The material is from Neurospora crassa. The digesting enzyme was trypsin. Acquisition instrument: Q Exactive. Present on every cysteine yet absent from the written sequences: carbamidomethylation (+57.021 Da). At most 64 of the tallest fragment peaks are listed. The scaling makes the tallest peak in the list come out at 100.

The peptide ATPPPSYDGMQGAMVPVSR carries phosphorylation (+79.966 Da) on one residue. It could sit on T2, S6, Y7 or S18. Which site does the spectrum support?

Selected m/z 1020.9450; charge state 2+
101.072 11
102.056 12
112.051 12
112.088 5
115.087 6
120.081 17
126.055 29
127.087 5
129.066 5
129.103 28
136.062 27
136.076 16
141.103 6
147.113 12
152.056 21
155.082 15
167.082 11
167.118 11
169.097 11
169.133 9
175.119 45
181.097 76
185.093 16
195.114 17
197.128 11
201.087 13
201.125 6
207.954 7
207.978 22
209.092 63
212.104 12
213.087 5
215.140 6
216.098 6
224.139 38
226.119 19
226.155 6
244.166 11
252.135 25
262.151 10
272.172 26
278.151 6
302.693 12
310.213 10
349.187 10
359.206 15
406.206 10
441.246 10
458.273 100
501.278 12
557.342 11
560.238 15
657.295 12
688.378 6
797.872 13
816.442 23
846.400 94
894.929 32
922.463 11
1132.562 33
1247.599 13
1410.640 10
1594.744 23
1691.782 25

The peptide is AT[Phospho]PPPSYDGMQGAMVPVSR, with the modification on T2. y16++ at 846.400, y17++ at 894.929 and y16 at 1691.782: consistent with T2, not with S6. The signal assigned to y16++ at 846.400, y17++ at 894.929 and y16 at 1691.782 is compatible with T2 and not with Y7. Looking at y4 at 458.273, y16++ at 846.400 and y11 at 1132.562, the match is with T2, not with S18.

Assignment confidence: 99%
Explained peaks: 458.273 [y4] | 846.400 [y16++] | 175.119 [y1] | 1132.562 [y11] | 894.929 [y17++] | 252.135 [b3-H3PO4] | 1691.782 [y16] | 816.442 [y8] | 1594.744 [y15] | 195.114 [int PP] | 136.076 [imm. Y] | 185.093 [int PS] | 560.238 [int PPSYD] | 155.082 [b2-H3PO4] | 1247.599 [y12] | 797.872 [y15++] | 197.128 [int VP] | 167.118 [int PP-CO] | 557.342 [y5] | 167.082 [int PS-H2O] | 101.072 [imm. Q] | 262.151 [y2] | 441.246 [y4-NH3] | 1410.640 [y13] | 349.187 [b4-H3PO4] | 169.133 [int VP-CO] | 688.378 [y6] | 129.066 [int GA] | 112.088 [imm. R-NH3]